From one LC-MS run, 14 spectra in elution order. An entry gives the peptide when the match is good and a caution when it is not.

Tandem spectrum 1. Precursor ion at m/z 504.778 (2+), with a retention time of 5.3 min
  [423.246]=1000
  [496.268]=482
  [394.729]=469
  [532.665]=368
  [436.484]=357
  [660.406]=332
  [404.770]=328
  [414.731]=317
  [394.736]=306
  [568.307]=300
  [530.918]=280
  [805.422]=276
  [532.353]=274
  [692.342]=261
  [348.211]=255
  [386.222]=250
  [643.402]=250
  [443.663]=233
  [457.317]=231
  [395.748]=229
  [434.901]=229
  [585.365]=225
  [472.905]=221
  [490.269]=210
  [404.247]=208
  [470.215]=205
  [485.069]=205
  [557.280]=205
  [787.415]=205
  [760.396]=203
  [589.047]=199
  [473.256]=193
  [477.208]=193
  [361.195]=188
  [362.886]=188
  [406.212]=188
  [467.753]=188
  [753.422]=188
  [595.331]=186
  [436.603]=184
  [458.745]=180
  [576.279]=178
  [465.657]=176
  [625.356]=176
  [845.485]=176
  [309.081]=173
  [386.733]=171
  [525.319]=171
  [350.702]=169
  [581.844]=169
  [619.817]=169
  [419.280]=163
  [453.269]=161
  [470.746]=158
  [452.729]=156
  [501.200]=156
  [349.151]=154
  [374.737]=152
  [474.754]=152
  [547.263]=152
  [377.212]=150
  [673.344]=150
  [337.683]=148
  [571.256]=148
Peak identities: 404.25 y4+ | 532.35 y5+ | 660.41 y6+ | 394.74 y7++ | 845.49 y8+ | 423.25 y8++ | 349.15 b3+ | 477.21 b4+ | 692.34 b6+ | 805.42 b7+ | 386.22 y7-NH3++ | 414.73 y8-NH3++ | 787.42 b7-H2O+ | 458.75 b8-NH3++ | 496.27 parent-NH3++ | 457.32 int KSLK
Call: YGQQKSLKG (99%)
Share of listed intensity explained: 33% | Bond coverage: 7 of 8 | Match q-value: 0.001 | Stretches of unproven order: K8-G9

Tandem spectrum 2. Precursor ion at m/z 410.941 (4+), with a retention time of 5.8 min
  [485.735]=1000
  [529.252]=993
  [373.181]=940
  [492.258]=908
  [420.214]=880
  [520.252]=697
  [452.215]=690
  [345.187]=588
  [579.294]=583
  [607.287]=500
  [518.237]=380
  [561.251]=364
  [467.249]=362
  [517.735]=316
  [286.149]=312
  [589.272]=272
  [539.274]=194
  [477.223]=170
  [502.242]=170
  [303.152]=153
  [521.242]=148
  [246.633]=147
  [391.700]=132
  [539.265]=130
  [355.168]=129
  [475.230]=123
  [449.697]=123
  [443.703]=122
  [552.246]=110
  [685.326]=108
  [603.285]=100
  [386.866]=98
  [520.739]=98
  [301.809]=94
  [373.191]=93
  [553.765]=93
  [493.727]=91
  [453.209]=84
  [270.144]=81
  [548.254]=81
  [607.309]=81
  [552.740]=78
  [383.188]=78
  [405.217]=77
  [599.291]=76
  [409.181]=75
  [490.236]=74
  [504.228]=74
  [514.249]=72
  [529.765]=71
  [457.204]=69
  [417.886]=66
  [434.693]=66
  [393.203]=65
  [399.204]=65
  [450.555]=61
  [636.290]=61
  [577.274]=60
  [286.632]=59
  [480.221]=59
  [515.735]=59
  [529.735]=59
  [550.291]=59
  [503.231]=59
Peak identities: 409.18 y3+ | 452.22 y8++ | 301.81 y8+++ | 517.74 y9++ | 561.25 y10++ | 286.15 b2+ | 373.18 b3+ | 520.25 b4+ | 607.29 b5+ | 548.25 b10++ | 539.27 y5-CH4SO+ | 420.21 y8-CH4SO++ | 443.70 y8-NH3++ | 485.74 y9-CH4SO++ | 529.25 y10-CH4SO++ | 552.25 y10-H2O++ | 552.74 y10-NH3++ | 355.17 b3-H2O+ | 502.24 b4-H2O+ | 503.23 b4-NH3+ | 589.27 b5-H2O+ | 345.19 a3+ | 492.26 a4+ | 518.24 y9++ isotope
Call: RESFSMGSRGHM[+15.9949]SR (99%)
Share of listed intensity explained: 69% | Bond coverage: 7 of 13 | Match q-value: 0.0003 | Stretches of unproven order: R1-E2, G7-G10, M12-R14

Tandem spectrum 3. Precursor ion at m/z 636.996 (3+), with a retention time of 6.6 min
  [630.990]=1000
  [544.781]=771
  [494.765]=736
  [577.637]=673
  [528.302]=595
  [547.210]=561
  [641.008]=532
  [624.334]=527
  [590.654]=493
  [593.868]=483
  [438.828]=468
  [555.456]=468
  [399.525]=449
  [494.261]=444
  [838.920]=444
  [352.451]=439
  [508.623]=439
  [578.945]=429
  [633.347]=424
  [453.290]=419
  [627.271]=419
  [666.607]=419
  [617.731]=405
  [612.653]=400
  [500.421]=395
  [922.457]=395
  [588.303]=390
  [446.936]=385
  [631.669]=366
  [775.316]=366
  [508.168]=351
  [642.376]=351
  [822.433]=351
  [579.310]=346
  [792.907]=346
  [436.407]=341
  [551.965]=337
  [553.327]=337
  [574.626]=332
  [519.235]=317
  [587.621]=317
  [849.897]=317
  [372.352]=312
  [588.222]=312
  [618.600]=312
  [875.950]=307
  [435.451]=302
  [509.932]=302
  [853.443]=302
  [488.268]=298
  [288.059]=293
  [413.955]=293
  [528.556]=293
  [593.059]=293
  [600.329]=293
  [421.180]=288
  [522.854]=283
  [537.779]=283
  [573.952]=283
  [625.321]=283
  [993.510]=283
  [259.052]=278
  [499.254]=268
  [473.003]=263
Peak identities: 922.46 y9+ | 993.51 y10+ | 875.95 y16++ | 494.26 b9++ | 544.78 b10++ | 588.30 b11++ | 838.92 b16++ | 630.99 parent-H2O+++
Call: TGDKKKEEATSGKMQGTL (90%)
Share of listed intensity explained: 16% | Bond coverage: 6 of 17 | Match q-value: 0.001 | Stretches of unproven order: T1-G2, D3-E8, G12-G16, T17-L18

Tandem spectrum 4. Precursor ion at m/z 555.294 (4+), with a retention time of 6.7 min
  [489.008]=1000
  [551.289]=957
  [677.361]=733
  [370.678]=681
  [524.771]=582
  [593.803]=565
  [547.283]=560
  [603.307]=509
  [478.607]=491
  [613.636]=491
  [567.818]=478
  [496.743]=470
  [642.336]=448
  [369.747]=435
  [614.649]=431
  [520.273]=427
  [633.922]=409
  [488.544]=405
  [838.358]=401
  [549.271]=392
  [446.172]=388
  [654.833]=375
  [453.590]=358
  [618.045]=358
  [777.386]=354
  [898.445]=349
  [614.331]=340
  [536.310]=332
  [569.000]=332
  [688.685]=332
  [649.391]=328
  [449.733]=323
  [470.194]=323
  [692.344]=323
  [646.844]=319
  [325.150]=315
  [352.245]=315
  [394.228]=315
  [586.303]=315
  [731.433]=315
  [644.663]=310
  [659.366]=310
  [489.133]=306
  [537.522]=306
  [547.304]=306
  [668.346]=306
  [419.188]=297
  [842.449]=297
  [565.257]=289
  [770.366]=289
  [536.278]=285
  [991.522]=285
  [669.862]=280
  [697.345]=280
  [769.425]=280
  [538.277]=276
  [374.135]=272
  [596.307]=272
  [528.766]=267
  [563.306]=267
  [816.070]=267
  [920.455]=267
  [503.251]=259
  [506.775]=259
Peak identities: 520.27 y5+ | 770.37 y7+ | 898.45 y8+ | 449.73 y8++ | 563.31 y10++ | 668.35 y19+++ | 697.35 y20+++ | 677.36 b6+ | 547.28 b11++ | 503.25 y5-NH3+ | 654.83 y13-H2O++ | 419.19 b4-NH3+ | 394.23 b7-H2O++ | 538.28 b11-H2O++
Call: KSYGQLKSGGSQVKSYGQTKS (90%)
Share of listed intensity explained: 21% | Bond coverage: 7 of 20 | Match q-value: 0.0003 | Stretches of unproven order: Y3-L6, K7-S11, Q12-V13, S15-Y16, G17-S21

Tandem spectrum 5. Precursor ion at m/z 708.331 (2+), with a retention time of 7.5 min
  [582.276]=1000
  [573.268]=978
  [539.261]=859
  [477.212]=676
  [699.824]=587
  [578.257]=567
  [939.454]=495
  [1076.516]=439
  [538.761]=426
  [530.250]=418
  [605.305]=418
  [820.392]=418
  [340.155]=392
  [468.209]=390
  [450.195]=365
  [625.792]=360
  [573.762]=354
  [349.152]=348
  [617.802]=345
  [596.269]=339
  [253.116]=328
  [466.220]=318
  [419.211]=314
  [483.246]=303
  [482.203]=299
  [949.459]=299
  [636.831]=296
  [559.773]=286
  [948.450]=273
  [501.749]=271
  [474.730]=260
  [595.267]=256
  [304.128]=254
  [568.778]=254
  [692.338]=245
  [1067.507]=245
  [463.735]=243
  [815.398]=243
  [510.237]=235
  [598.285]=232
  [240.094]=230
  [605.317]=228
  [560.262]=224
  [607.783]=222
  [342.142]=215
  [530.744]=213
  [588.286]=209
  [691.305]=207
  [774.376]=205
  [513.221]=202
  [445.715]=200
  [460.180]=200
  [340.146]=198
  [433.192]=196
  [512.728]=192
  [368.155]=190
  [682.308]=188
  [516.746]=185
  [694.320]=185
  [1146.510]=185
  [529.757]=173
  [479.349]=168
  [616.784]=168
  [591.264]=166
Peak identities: 253.12 y2+ | 340.15 y3+ | 468.21 y4+ | 596.27 y5+ | 939.45 y8+ | 1067.51 y9+ | 598.29 y10++ | 349.15 b3+ | 477.21 b4+ | 605.31 b5+ | 692.34 b6+ | 820.39 b7+ | 948.45 b8+ | 474.73 b8++ | 1076.52 b9+ | 538.76 b9++ | 582.28 b10++ | 625.79 b11++ | 450.20 y4-H2O+ | 578.26 y5-H2O+ | 617.80 y11-H2O++ | 460.18 b4-NH3+ | 588.29 b5-NH3+ | 466.22 b8-NH3++ | 529.76 b9-H2O++ | 530.25 b9-NH3++ | 1146.51 b10-NH3+ | 573.27 b10-H2O++ | 573.76 b10-NH3++ | 616.78 b11-H2O++ | 699.82 parent-NH3++ | 949.46 b8+ isotope
Call: YGQQKSQQQSSF (99%)
Share of listed intensity explained: 60% | Bond coverage: 10 of 11 | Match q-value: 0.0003 | Stretches of unproven order: Y1-G2

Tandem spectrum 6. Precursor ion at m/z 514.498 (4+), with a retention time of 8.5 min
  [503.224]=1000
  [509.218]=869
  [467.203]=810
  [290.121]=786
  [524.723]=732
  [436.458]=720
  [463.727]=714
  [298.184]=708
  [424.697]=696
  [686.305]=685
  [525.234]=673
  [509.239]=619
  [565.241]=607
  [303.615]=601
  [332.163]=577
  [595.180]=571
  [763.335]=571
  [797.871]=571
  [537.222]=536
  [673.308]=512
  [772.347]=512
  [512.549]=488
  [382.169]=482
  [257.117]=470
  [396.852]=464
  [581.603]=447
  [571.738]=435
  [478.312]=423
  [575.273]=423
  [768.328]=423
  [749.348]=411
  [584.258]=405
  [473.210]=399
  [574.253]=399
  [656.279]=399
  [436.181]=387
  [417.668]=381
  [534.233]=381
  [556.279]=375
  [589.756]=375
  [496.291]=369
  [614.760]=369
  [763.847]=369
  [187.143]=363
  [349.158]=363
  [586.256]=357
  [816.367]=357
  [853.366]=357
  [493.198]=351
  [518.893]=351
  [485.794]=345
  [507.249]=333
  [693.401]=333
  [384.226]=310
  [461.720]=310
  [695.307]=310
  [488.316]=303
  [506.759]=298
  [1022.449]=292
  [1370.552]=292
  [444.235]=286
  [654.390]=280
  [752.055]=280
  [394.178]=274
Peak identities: 524.72 b10++ | 574.25 b11++ | 772.35 b15++ | 673.31 b6-H2O+ | 763.34 b15-H2O++ | 763.85 b15-NH3++ | 187.14 a2+
Call: TIHSDHEGGNVSAHTSHLVG (60%)

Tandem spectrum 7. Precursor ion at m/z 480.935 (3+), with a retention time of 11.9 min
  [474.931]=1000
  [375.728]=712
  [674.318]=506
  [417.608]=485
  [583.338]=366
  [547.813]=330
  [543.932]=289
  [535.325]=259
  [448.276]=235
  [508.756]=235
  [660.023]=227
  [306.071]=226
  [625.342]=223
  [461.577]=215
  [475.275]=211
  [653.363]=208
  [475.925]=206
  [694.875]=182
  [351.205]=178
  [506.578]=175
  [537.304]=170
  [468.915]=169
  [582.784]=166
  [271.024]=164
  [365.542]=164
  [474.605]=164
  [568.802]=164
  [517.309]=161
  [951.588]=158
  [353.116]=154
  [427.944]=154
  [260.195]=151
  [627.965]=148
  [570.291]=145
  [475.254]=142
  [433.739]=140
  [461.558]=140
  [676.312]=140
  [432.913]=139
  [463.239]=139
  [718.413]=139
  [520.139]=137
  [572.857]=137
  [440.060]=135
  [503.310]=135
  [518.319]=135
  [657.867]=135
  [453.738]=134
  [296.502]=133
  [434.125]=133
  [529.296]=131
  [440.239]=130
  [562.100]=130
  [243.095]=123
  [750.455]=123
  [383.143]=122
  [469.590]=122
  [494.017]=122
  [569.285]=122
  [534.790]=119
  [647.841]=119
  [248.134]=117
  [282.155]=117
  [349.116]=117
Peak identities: 260.20 y2+ | 535.33 y4+ | 750.46 y6+ | 375.73 y6++ | 547.81 y9++ | 365.54 y9+++ | 583.34 y10++ | 453.74 b8++ | 647.84 b11++ | 517.31 y4-H2O+ | 674.32 b6-NH3+ | 508.76 b9-H2O++ | 582.78 b10-NH3++ | 474.93 parent-H2O+++ | 475.25 parent-NH3+++
Call: QFATKDSKQFLK (99%)
Share of listed intensity explained: 36% | Bond coverage: 6 of 11 | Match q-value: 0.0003 | Stretches of unproven order: Q1-F2, T4-D6, S7-K8, Q9-F10

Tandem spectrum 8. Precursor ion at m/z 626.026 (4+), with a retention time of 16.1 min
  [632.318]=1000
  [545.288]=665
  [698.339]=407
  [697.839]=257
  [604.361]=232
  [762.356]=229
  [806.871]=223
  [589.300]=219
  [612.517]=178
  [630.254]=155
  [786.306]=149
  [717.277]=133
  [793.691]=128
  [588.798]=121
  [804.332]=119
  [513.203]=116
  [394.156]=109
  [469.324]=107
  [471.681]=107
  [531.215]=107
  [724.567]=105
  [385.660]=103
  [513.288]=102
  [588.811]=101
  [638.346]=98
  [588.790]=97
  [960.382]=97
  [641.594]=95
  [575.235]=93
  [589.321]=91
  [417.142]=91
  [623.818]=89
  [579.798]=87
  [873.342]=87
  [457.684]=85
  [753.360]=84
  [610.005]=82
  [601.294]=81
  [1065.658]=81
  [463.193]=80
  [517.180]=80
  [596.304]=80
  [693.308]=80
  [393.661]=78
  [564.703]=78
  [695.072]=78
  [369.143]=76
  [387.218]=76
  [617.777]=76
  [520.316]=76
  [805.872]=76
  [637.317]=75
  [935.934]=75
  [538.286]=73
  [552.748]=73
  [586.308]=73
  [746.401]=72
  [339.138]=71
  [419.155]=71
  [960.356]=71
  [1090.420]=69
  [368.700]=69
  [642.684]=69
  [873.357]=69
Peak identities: 604.36 y5+ | 545.29 y10++ | 588.80 y11++ | 632.32 y12++ | 697.84 y13++ | 762.36 y14++ | 805.87 y15++ | 630.25 b5+ | 717.28 b6+ | 804.33 b7+ | 579.80 y11-H2O++ | 753.36 y14-H2O++ | 786.31 b7-H2O+ | 393.66 b7-H2O++ | 873.34 b8-H2O+ | 960.38 b9-H2O+ | 698.34 y13++ isotope
Call: FHEESSSSSEMSSSGGHFGLKMR (90%)
Share of listed intensity explained: 47% | Bond coverage: 10 of 22 | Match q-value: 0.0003 | Stretches of unproven order: F1-S5, S14-F18, G19-R23

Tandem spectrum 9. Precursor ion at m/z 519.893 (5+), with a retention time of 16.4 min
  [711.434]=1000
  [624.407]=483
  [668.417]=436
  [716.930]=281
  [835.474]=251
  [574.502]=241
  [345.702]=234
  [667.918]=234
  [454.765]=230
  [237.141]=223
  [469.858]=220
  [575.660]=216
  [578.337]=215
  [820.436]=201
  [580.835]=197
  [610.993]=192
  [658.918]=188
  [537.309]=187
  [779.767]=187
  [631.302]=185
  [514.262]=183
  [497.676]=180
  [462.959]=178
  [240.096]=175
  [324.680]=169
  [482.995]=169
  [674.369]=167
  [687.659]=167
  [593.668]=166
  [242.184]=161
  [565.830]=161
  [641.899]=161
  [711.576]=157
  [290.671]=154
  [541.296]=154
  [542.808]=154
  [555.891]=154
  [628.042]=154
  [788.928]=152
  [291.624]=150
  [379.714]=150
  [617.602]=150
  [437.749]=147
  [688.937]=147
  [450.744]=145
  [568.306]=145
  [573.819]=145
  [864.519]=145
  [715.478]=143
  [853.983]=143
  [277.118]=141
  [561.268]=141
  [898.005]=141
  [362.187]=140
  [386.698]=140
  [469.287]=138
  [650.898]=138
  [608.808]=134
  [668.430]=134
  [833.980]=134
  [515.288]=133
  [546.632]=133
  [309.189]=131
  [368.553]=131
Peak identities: 715.48 y6+ | 624.41 y10++ | 667.92 y11++ | 711.43 y12++ | 537.31 y14+++ | 833.98 y15++ | 898.01 y17++ | 242.18 b2+ | 631.30 b13++ | 658.92 y11-H2O++ | 853.98 y16-NH3++
Call: LKMRGSQAGGGMSSFKTRVKSRIL (90%)
Share of listed intensity explained: 25% | Bond coverage: 8 of 23 | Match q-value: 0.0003 | Stretches of unproven order: L1-K2, M3-Q7, A8-G9, G11-M12, F15-R18, V19-L24

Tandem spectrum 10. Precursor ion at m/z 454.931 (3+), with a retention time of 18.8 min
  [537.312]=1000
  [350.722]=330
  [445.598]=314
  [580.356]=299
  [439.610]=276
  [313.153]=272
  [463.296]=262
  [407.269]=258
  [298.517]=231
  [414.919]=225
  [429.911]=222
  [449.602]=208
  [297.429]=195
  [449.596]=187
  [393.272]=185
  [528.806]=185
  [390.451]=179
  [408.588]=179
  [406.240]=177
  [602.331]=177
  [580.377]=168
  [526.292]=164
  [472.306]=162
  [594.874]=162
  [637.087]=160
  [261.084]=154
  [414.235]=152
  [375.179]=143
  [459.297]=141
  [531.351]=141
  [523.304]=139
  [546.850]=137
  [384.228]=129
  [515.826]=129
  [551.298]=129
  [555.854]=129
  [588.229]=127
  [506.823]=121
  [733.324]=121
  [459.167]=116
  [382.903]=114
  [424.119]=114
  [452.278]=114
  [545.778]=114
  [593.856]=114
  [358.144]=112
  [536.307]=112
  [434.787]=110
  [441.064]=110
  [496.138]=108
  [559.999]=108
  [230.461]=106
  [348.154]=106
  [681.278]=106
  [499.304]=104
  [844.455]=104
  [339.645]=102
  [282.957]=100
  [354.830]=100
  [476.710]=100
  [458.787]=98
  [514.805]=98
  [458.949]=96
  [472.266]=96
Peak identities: 350.72 b6++ | 407.27 b7++ | 537.31 b9++ | 593.86 b10++ | 528.81 b9-NH3++
Call: RKSSKLIMELTG (90%)
Share of listed intensity explained: 18% | Bond coverage: 4 of 11 | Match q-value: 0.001 | Stretches of unproven order: R1-L6, M8-E9, T11-G12

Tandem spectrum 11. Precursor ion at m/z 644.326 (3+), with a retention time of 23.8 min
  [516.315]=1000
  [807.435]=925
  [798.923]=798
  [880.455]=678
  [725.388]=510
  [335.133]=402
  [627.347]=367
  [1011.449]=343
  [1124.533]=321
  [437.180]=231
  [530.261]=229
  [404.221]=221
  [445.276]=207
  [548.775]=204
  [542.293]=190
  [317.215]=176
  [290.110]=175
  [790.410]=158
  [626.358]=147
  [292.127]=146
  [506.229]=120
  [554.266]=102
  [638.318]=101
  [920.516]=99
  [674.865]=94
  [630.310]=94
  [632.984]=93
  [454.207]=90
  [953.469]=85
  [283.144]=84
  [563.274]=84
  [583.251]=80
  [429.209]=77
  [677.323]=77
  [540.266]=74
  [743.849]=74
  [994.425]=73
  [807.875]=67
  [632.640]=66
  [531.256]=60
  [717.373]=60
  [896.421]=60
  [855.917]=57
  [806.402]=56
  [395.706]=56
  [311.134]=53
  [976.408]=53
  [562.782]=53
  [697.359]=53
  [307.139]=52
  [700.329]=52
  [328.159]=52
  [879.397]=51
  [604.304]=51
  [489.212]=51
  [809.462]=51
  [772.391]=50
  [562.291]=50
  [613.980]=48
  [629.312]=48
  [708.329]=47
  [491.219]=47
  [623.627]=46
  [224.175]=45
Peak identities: 317.22 y3+ | 445.28 y4+ | 516.32 y5+ | 807.44 y7+ | 404.22 y7++ | 920.52 y8+ | 674.87 y13++ | 725.39 y14++ | 798.92 y15++ | 880.46 y16++ | 335.13 b3+ | 583.25 b5+ | 896.42 b9+ | 1011.45 b10+ | 506.23 b10++ | 1124.53 b11+ | 708.33 b13++ | 743.85 b14++ | 807.88 b15++ | 627.35 y6-NH3+ | 790.41 y7-NH3+ | 395.71 y7-NH3++ | 879.40 b9-NH3+ | 994.43 b10-NH3+ | 554.27 b11-NH3++ | 855.92 b16-NH3++ | 307.14 a3+ | 638.32 parent-H2O+++ | 292.13 int YQ | 328.16 int QAQ
Call: GNYFTKGGADLYQAQLKG (99%)
Share of listed intensity explained: 72% | Bond coverage: 10 of 17 | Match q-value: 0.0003 | Stretches of unproven order: G1-N2, K6-A9, Y12-Q13, L16-G18

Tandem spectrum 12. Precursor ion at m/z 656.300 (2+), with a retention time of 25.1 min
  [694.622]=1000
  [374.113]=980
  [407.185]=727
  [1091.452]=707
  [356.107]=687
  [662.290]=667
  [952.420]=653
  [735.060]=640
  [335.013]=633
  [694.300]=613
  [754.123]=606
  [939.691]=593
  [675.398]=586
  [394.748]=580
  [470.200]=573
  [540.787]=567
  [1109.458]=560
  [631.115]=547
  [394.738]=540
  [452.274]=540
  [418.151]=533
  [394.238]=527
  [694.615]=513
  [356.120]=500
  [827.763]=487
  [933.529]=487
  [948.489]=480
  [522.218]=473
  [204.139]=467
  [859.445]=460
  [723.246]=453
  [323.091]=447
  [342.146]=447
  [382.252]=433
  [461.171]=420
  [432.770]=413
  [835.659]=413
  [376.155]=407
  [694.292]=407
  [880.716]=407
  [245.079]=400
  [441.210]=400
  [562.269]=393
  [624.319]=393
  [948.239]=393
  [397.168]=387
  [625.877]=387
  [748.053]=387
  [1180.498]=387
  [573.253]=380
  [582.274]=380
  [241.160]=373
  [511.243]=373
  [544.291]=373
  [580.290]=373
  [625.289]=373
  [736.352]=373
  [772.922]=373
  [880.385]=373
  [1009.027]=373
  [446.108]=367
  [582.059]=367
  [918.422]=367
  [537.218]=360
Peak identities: 582.27 y5+ | 245.08 b2+ | 374.11 b3+ | 1109.46 b9+ | 1180.50 b10+ | 356.11 b3-H2O+ | 1091.45 b9-H2O+
Call: EDELDKYSEAL (90%)
Share of listed intensity explained: 13% | Bond coverage: 5 of 10 | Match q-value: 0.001 | Stretches of unproven order: E1-D2, L4-K6, Y7-E9

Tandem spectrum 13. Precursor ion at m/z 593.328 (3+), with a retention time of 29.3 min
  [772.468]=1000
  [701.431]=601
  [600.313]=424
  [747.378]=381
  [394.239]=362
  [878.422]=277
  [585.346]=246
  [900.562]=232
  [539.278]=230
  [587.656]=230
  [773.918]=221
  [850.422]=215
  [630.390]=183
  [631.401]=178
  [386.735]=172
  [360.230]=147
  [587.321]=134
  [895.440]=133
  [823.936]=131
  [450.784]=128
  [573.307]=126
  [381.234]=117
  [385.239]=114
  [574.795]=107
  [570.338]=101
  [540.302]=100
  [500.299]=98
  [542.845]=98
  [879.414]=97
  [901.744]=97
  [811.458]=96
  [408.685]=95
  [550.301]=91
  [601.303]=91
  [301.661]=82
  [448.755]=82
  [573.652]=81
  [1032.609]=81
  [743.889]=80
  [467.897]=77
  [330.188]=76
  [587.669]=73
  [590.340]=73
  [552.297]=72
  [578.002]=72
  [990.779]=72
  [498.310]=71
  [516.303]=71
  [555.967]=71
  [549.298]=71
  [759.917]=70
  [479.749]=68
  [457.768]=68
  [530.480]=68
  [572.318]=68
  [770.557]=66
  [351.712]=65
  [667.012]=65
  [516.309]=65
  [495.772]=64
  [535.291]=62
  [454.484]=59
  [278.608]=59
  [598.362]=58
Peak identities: 630.39 y6+ | 701.43 y7+ | 772.47 y8+ | 386.74 y8++ | 900.56 y9+ | 450.78 y9++ | 516.30 y10++ | 600.31 b5+ | 747.38 b6+ | 878.42 b7+ | 539.28 b9++ | 574.80 b10++ | 823.94 b15++ | 385.24 y4-H2O+ | 601.30 b11-H2O++ | 572.32 a5+ | 850.42 a7+ | 587.32 parent-H2O+++ | 587.66 parent-NH3+++
Call: RVNTEFMKAAARGLTL (90%)
Share of listed intensity explained: 52% | Bond coverage: 7 of 15 | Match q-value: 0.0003 | Stretches of unproven order: R1-E5, A11-T15

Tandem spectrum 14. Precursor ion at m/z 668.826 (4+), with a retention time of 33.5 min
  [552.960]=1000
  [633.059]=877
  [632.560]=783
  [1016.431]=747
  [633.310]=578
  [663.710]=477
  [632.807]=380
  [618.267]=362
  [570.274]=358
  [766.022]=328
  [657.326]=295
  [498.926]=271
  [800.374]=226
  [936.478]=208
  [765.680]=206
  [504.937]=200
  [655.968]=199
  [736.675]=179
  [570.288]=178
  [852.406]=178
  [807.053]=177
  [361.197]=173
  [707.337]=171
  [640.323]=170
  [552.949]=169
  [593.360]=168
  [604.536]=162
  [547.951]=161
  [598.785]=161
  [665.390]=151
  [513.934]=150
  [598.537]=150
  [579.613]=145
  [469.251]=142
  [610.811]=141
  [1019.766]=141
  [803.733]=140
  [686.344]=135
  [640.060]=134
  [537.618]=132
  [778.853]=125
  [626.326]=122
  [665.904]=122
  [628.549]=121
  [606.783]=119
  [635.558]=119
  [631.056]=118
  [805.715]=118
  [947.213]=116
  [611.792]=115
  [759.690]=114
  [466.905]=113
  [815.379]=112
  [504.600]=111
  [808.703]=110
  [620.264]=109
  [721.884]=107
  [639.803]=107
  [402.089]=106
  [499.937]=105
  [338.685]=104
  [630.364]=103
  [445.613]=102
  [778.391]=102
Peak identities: 593.36 y5+ | 936.48 y8+ | 552.96 y14+++ | 618.27 b6+ | 1016.43 b9+ | 707.34 b13++ | 800.37 b14++ | 579.61 b15+++ | 655.97 b17+++ | 736.68 b19+++ | 765.68 b20+++ | 852.41 b22+++
Call: SGMARDWPDARGIWHNDNKSFLV (90%)
Share of listed intensity explained: 27% | Bond coverage: 10 of 22 | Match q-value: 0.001 | Stretches of unproven order: S1-D6, W7-D9, A10-I13, N16-D17, F21-L22

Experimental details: The sample was obtained from Mus musculus. Recorded for this sample: material: muscle; extract: endogenous peptide extract. No protease step here; the peptides were measured undigested. Instrument | timsTOF HT.